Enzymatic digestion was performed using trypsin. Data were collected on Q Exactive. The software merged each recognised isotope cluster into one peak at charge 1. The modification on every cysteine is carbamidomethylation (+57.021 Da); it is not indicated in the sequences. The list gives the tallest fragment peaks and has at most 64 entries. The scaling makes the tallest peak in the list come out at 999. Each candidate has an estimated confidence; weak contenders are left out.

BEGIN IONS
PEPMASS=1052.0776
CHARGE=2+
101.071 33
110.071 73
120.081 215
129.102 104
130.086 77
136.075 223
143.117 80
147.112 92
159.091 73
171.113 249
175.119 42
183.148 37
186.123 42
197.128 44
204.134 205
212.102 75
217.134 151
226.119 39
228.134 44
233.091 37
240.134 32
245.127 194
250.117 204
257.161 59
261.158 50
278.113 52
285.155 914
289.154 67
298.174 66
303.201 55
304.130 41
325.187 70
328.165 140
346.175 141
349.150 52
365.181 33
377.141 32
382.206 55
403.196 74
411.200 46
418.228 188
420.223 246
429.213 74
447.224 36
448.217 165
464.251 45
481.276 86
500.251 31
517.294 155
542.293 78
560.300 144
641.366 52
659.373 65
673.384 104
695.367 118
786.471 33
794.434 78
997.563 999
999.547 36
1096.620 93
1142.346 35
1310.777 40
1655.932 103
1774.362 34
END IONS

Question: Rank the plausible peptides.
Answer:
- VANYPFTTLVPNLGVVDVGK 99%

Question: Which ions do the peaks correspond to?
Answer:
- y1, 147.11
- y2, 204.13
- y3, 303.20
- y4, 418.23
- y5, 517.29
- y7, 673.38
- y8, 786.47
- y10, 997.56
- y16, 1655.93
- b2, 171.11
- b3, 285.16
- b4, 448.22
- y1-18, 129.10
- y1-17, 130.09
- y2-18, 186.12
- a2, 143.12
- a3, 257.16
- a4, 420.22
- internal-VP, 197.13
- internal-PN, 212.10
- internal-PF-28, 217.13
- internal-NL, 228.13
- internal-PF, 245.13
- internal-NY-28, 250.12
- internal-NY, 278.11
- internal-PNL, 325.19
- internal-PFT-18, 328.17
- internal-PFT, 346.18
- internal-ANY, 349.15
- internal-PNLG, 382.21
- internal-PFTT, 447.22
- internal-PNLGV, 481.28
- internal-PFTTLV, 659.37
- imm F, 120.08
- imm Y, 136.08

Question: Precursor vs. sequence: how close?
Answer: The calculated m/z equals 1052.0779; accordingly, the error equals -0.3 ppm.

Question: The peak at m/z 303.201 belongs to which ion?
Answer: The peak at m/z 303.201 is assigned to y3, which represents the last 3 residues (VGK), charge 1+.

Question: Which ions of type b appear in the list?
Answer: b2, b3 and b4.